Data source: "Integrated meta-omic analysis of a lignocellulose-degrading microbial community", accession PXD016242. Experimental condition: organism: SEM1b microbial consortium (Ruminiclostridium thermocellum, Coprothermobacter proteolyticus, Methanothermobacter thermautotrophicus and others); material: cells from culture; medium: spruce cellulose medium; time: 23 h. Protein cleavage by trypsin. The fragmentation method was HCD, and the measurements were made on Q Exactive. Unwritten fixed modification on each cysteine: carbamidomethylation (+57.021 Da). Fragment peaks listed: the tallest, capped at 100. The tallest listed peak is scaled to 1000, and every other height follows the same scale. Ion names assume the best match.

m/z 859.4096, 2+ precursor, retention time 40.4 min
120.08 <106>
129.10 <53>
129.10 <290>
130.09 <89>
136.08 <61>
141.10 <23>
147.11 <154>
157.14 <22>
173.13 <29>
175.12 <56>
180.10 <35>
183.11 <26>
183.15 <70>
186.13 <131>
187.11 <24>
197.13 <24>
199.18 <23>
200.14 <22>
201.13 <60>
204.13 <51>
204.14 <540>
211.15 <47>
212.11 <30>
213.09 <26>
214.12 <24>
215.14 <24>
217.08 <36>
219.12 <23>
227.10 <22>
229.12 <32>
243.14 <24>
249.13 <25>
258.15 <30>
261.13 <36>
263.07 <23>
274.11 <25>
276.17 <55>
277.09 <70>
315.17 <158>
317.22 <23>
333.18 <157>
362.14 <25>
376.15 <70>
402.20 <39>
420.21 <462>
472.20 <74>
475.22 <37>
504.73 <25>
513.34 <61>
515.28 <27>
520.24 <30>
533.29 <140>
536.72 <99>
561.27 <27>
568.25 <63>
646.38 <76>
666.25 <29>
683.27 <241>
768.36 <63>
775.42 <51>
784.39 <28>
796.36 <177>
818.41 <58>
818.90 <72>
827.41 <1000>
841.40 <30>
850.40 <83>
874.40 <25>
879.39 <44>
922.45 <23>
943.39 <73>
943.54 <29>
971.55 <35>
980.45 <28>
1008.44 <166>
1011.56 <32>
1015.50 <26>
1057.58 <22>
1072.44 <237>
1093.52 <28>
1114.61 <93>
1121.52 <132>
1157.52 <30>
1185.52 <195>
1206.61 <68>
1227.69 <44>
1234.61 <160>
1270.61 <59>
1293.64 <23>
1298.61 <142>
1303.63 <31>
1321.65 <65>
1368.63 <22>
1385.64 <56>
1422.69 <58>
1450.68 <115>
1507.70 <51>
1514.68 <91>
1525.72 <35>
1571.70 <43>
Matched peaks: 129.10 [y1-H2O]; 130.09 [y1-NH3]; 147.11 [y1]; 173.13 [LS-CO internal]; 183.11 [LS-H2O internal]; 186.13 [y2-H2O]; 187.11 [y2-NH3]; 201.13 [LS internal]; 204.14 [y2]; 215.14 [EL-CO internal]; 217.08 [SE internal]; 229.12 [DI internal]; 243.14 [EL internal]; 261.13 [IM(+15.99) internal]; 274.11 [SEG internal]; 277.09 [M(+15.99)E internal]; 315.17 [y3-H2O]; 333.18 [y3]; 376.15 [DIM(+15.99) internal]; 402.20 [y4-H2O]; 420.21 [y4]; 472.20 [b8 2+]; 515.28 [y5-H2O]; 533.29 [y5]; 536.72 [b9 2+]; 568.25 [b5]; 646.38 [y6]; 666.25 [b6-NH3]; 683.27 [b6]; 768.36 [a7]; 775.42 [y7]; 796.36 [b7]; 827.41 [precursor-CH4SO 2+]; 850.40 [precursor-H2O 2+]; 879.39 [b8-CH4SO]; 922.45 [y8]; 943.39 [b8]; 1008.44 [b9-CH4SO]; 1072.44 [b9]; 1121.52 [b10-CH4SO]; 1157.52 [a10]; 1185.52 [b10]; 1234.61 [b11-CH4SO]; 1270.61 [a11]; 1298.61 [b11]; 1321.65 [b12-CH4SO]; 1385.64 [b12]; 1450.68 [b13-CH4SO]; 1507.70 [b14-CH4SO]; 1514.68 [b13]; 1571.70 [b14]
Top candidate: (-17.03)-QANRDDIM(+15.99)ELLSEGK
Confidence: confident
PTMs: cyclisation to pyroglutamate on the N-terminus and oxidation on M8
Chemical formula: C70H116N20O28S
Share of listed intensity explained: 77%
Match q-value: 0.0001
Protein match: N-acetylglucosamine-6-phosphate deacetylase (nagA2, B5Y679)
Protein's organism: Coprothermobacter proteolyticus
Stretches of unproven order: Q1-D5